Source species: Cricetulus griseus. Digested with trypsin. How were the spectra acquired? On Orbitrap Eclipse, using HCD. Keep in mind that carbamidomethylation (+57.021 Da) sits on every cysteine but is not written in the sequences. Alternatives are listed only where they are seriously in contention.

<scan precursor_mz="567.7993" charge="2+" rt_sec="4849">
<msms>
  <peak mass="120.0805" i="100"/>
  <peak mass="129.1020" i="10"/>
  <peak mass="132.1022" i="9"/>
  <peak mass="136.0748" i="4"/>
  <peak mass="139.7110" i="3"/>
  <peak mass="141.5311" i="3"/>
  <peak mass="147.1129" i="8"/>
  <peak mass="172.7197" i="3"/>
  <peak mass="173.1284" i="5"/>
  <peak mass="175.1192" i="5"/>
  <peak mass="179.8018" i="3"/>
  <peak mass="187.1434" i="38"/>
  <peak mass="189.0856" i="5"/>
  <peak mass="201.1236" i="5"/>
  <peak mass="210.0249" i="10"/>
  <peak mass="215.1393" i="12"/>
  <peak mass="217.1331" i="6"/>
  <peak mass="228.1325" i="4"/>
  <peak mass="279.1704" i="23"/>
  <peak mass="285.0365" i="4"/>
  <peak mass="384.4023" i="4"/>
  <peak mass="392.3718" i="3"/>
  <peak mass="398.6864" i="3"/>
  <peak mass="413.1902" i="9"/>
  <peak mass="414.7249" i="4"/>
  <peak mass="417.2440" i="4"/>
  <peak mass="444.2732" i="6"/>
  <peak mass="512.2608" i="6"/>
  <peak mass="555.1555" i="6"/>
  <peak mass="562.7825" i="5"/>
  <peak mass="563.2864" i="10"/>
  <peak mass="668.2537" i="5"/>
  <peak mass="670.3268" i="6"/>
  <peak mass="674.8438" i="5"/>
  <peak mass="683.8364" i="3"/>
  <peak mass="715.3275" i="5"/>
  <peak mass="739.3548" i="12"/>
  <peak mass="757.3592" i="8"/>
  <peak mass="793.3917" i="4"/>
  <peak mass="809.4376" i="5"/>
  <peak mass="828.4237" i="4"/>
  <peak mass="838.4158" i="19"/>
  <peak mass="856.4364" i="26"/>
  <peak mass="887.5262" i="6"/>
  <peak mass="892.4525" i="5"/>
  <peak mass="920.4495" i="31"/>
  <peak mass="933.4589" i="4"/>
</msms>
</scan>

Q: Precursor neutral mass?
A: The value is 1133.584 Da, the product of (m/z − 1.00728) and 2.

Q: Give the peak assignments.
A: y(1) at 132.10, y(2) at 279.17, b(3) at 413.19, b(4) at 512.26, b(6) at 670.33, b(7) at 757.36, b(8) at 856.44, b(7)-H2O at 739.35, b(8)-H2O at 838.42, TS internal at 189.09, immonium F at 120.08

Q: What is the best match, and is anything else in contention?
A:
1. FQHVGTSVFL: secure

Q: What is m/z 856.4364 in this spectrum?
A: Ion: b(8). m/z: 856.4364. Corresponds to the first 8 residues (FQHVGTSV), charge 1+.

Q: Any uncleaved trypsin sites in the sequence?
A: No missed cleavages.

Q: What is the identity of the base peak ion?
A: At m/z 120.0805 the ion is immonium F, which denotes the immonium ion of phenylalanine.